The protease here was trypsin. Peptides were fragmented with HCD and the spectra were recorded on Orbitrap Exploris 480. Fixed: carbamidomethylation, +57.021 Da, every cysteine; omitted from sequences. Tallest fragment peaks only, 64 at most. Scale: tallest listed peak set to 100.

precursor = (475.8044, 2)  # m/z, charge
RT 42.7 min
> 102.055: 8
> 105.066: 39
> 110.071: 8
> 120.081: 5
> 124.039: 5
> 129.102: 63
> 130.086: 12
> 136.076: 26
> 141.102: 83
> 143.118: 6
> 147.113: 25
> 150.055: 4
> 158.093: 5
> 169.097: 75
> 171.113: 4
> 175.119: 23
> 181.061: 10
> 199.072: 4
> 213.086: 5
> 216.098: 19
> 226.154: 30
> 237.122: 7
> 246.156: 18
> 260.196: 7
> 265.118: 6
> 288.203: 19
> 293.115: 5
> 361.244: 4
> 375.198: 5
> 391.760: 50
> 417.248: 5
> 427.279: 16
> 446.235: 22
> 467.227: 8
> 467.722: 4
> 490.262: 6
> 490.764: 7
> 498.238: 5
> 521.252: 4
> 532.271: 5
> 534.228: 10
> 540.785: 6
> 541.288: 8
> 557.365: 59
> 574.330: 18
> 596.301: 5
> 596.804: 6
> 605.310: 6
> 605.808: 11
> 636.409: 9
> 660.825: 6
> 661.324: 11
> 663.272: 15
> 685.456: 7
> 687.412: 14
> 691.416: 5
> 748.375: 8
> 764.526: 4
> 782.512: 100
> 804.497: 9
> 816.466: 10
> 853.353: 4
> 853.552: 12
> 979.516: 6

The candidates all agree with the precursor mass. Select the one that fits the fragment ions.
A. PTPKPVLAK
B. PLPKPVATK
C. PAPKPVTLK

C, namely PAPKPVTLK.

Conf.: 99%
Assignments: y1-H2O 129.102, y1-NH3 130.086, a2 141.102, y1 147.113, b2 169.097, int PK 226.154, b5²⁺ 246.156, y2 260.196, y3 361.244, y7²⁺ 391.760, y8²⁺ 427.279, y5 557.365, int PKPVTL 636.409, y6 685.456, b7 691.416, y7 782.512, b8 804.497, y8 853.552